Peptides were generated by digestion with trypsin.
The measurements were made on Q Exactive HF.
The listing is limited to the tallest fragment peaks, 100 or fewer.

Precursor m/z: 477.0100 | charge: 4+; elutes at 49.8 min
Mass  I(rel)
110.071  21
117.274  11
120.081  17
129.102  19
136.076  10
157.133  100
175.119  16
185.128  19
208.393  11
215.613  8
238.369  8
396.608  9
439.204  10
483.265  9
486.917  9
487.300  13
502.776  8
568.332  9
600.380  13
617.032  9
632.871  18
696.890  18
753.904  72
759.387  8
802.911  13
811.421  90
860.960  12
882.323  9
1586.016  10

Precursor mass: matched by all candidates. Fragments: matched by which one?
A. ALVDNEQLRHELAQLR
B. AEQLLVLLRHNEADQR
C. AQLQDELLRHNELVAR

Pick A, ALVDNEQLRHELAQLR. For the b and y ions, the match counts are 9 for A, 1 for B and 1 for C.

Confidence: 90%
Fragment assignments:
* 110.071 = imm H
* 157.133 = a2
* 175.119 = y1
* 185.128 = b2
* 487.300 = y4
* 568.332 = y9++
* 600.380 = y5
* 696.890 = y11++
* 753.904 = y12++
* 802.911 = y13-NH3++
* 811.421 = y13++
* 860.960 = y14++